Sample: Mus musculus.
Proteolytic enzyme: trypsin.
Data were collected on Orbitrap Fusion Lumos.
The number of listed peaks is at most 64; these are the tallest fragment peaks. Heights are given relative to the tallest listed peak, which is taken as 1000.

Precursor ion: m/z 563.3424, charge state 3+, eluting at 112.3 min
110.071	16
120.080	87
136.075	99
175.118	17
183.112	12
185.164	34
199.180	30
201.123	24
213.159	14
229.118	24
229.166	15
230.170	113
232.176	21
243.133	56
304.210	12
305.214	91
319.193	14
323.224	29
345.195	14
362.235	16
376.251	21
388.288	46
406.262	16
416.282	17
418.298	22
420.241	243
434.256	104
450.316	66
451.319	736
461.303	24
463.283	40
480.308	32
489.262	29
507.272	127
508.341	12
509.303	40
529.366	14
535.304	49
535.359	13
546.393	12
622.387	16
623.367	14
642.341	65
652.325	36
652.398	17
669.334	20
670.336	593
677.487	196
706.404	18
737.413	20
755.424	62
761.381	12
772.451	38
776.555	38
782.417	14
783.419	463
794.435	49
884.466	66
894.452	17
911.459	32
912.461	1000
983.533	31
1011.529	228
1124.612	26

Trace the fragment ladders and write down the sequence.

The 3+ precursor ion, m/z 563.3424, has neutral mass 1687.005 Da.

Here is the y series, read from the C-terminus and starting from water plus a proton (19.018):
y1 451.319: +432.301 = K(+304.21)
y3 677.487: +226.168 = a gap consistent with L/I + L/I
y4 776.555: +99.068 = V
Last y -> MH+ (whole peptide): 911.46 = unidentified residues

Here is the b series, read from the N-terminus and starting from a proton (1.007):
b1 420.241: +419.234 = a gap consistent with D, after taking off the terminal +304.21
b2 507.272: +87.031 = S
b3 670.336: +163.064 = Y
b4 783.419: +113.083 = L/I
b5 912.461: +129.042 = E
b6 1011.529: +99.068 = V
b7 1124.612: +113.083 = L/I
End of the b ladder to MH+ - H2O: 545.39 = perhaps K(+304.21) + L/I (order unknown)

Across the two ladders, b 1124.612 to the complement of y 451.319: 113.09 = L/I

Reading, N- to C-terminus: [419.234 Da]SYLEVLLK[TMTpro] (unresolved stretches are given as masses). Mass does not tell L from I, so L stands for either.

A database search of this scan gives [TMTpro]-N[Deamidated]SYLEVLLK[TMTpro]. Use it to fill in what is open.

[TMTpro]-N[Deamidated] weighs 419.234, for the gap of 419.234.
Calculated mass 1687.005 Da; observed 1687.005 Da.

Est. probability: 0.99
Peak annotations: 912.46 is b5, 451.32 is y1, 670.34 is b3, 783.42 is b4, 420.24 is b1, 1011.53 is b6, 677.49 is y3, 507.27 is b2, 136.08 is immonium Y, 305.21 is tag ion, 884.47 is a5, 642.34 is a3, 755.42 is a4, 243.13 is LE internal, 776.56 is y4, 652.33 is b3-18, 185.16 is VL-28 internal, 983.53 is a6, 489.26 is b2-18, 1124.61 is b7, 229.12 is EV internal, 201.12 is EV-28 internal, 894.45 is b5-18, 213.16 is VL internal, 546.39 is y2-18